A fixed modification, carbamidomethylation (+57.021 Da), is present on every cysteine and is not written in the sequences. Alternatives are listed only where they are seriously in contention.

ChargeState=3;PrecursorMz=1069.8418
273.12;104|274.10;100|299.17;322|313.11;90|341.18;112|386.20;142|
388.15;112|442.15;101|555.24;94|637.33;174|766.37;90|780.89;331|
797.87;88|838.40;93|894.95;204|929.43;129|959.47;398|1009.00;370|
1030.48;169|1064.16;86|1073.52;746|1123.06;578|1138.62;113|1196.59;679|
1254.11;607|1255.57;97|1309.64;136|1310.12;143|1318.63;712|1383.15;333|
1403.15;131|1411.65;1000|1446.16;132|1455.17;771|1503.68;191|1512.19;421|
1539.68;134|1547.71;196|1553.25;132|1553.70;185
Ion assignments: 1411.65 = y23²⁺ | 1455.17 = y24²⁺ | 1073.52 = y17²⁺ | 1318.63 = y21²⁺ | 1196.59 = y19²⁺ | 1254.11 = y20²⁺ | 1123.06 = y18²⁺ | 1512.19 = y25²⁺ | 959.47 = y15²⁺ | 1009.00 = y16²⁺ | 1383.15 = y22²⁺ | 780.89 = y12²⁺ | 299.17 = b3 | 894.95 = y14²⁺ | 1547.71 = y26²⁺ | 1503.68 = y25-NH3²⁺ | 637.33 = y5 | 1030.48 = y8 | 1310.12 = y21-NH3²⁺ | 386.20 = b4 | 1446.16 = y24-H2O²⁺ | 1403.15 = y23-NH3²⁺ | 929.43 = y7 | 388.15 = NSGE internal | 273.12 = y2-NH3 | 274.10 = SGE internal | 555.24 = b6-NH3 | 838.40 = y13²⁺ | 766.37 = y6 | 1064.16 = precursor-NH3³⁺
Putative peptide: IANSGEEDFVEVELDRFNLTYESLFDR 99%
Modified residues: none; Elemental formula: C142H211N35O50; Calculated monoisotopic mass: 3206.5044 Da; Matched intensity: 89%; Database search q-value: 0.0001; From protein: Uncharacterized protein (TRIADDRAFT_53777, B3RQ50); Position in protein: 164-190; Measured neutral mass: 3206.504 Da; Order taken from the database: R16-L19, S23-R27

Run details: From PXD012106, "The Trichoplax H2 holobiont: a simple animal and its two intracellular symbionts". The sample originates from Trichoplax sp. H2. Proteolysis: trypsin. The mass spectrometer used was Q Exactive, with HCD as the fragmentation method.